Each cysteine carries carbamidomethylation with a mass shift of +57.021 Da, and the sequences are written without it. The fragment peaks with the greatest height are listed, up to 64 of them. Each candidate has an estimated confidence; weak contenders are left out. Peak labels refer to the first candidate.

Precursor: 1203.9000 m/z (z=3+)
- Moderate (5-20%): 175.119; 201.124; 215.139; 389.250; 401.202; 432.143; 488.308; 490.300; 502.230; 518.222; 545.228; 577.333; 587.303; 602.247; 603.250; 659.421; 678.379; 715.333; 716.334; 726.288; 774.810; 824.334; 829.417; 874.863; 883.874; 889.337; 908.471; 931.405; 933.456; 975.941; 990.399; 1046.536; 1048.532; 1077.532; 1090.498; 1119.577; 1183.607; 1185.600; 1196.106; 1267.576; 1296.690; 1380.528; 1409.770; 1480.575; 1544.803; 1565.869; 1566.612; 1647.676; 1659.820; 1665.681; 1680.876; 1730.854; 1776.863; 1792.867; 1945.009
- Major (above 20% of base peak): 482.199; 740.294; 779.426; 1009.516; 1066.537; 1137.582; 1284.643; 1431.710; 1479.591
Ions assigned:
- 175.12: y1+
- 201.12: internal VT
- 215.14: internal TL
- 389.25: y3+
- 401.20: internal TLAD
- 482.20: b4+
- 490.30: y4+
- 577.33: y5+
- 678.38: y6+
- 726.29: b6+
- 740.29: b12++
- 774.81: b13-H2O++
- 779.43: y7+
- 824.33: b14-H2O++
- 874.86: b15-H2O++
- 883.87: b15++
- 908.47: y8+
- 931.41: b16-H2O++
- 975.94: b17++
- 990.40: b8+
- 1009.52: y9+
- 1048.53: y10-H2O+
- 1066.54: y10+
- 1119.58: y11-H2O+
- 1137.58: y11+
- 1284.64: y12+
- 1380.53: b11+
- 1431.71: y13+
- 1479.59: b12+
- 1544.80: y14+
- 1566.61: b13+
- 1647.68: b14-H2O+
- 1659.82: y15+
- 1665.68: b14+
- 1730.85: y16+
- 1945.01: y18+
Likeliest peptide: HSQEPM[Oxidation]YTM[Oxidation]ENVSVTLADLFFAGTETTSTTLR (99%)
Elemental formula: C155H241N39O56S2; Error: +3.6 ppm; Backbone bonds with an ion: 23 of 31; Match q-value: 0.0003; Protein: Cytochrome P450 2E1 (Cyp2e1, P05182); Protein positions: 278-309; Organism: Rattus norvegicus

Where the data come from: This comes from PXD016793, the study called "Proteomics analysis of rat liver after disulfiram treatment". The sample under study is from Rattus norvegicus. Recorded for this sample: strain: Sprague-Dawley; material: liver; treatment: disulfiram; dose: 100 mg/kg body weight; medium: standard diet; time: 12 weeks. Digested with trypsin. Instrument and fragmentation method: Q Exactive, HCD.